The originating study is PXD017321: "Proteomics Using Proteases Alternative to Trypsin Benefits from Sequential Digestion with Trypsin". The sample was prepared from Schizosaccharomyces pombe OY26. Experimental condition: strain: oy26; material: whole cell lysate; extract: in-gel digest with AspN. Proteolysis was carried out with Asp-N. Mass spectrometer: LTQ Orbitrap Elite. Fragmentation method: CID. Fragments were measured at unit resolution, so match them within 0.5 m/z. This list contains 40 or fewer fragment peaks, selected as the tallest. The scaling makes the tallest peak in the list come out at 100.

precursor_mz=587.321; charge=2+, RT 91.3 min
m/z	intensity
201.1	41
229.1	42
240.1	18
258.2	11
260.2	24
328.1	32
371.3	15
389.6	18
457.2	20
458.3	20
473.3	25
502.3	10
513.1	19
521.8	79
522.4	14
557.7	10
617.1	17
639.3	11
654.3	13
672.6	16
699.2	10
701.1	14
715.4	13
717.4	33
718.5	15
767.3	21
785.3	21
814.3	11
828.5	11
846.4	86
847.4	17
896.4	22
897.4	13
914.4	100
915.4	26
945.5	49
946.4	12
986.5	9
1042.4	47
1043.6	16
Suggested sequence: DLVEQSIEKI, almost certain
Explained intensity: 75%; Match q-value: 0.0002; Order not fixed by the main ion series: D1-L2, Q5-S6
Identified fragments: 201.1 (a2) | 229.1 (b2) | 260.2 (y2) | 328.1 (b3) | 371.3 (y3-H2O) | 457.2 (b4) | 473.3 (y8²⁺) | 502.3 (y4) | 521.8 (b9²⁺) | 654.3 (b6-H2O) | 717.4 (y6) | 718.5 (y6 isotope) | 767.3 (b7-H2O) | 785.3 (b7) | 846.4 (y7) | 847.4 (y7 isotope) | 896.4 (b8-H2O) | 914.4 (b8) | 915.4 (b8 isotope) | 945.5 (y8) | 946.4 (y8 isotope) | 1042.4 (b9)